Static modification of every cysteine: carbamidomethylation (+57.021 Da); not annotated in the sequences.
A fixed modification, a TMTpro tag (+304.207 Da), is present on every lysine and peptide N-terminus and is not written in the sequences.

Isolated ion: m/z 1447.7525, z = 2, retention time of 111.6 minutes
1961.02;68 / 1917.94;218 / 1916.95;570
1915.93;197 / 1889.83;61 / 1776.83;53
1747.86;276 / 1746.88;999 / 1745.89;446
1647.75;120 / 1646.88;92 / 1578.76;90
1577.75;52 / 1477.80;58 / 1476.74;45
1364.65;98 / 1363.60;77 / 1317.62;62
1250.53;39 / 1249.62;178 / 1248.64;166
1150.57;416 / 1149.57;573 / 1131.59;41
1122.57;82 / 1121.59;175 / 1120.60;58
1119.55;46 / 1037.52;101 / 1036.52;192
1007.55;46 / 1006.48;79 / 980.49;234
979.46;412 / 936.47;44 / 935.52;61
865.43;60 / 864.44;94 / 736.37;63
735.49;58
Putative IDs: {"SLTEEDGLPATLDELAAQYLDAVR": "99%"}
Mods: only the fixed ones
Matched intensity: 55%
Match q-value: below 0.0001
Organism: Streptomyces formicae
Fragment ions:
1961.02;68 <unknown> / 1917.94;218 <unknown> / 1916.95;570 <unknown>
1915.93;197 <y18> / 1889.83;61 <unknown> / 1776.83;53 <unknown>
1747.86;276 <unknown> / 1746.88;999 <unknown> / 1745.89;446 <y16>
1647.75;120 <unknown> / 1646.88;92 <b13> / 1578.76;90 <unknown>
1577.75;52 <y14> / 1477.80;58 <unknown> / 1476.74;45 <y13>
1364.65;98 <unknown> / 1363.60;77 <y12> / 1317.62;62 <b10>
1250.53;39 <unknown> / 1249.62;178 <unknown> / 1248.64;166 <y11>
1150.57;416 <b8 13C> / 1149.57;573 <b8> / 1131.59;41 <b8-H2O>
1122.57;82 <unknown> / 1121.59;175 <a8> / 1120.60;58 <unknown>
1119.55;46 <y10> / 1037.52;101 <b7 13C> / 1036.52;192 <b7>
1007.55;46 <y9 13C> / 1006.48;79 <y9> / 980.49;234 <b6 13C>
979.46;412 <b6> / 936.47;44 <y8 13C> / 935.52;61 <y8>
865.43;60 <unknown> / 864.44;94 <y7 or b5> / 736.37;63 <y6>
735.49;58 <b4>

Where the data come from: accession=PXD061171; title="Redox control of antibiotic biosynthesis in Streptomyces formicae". Sample organism: Streptomyces formicae. Sample conditions: material: whole-cell biomass; medium: SFM agar; time: 5 days growth. Proteins were cut into peptides with trypsin. Acquisition: CID on Orbitrap Eclipse. Fragment masses are of low resolution, good to about 0.5 m/z.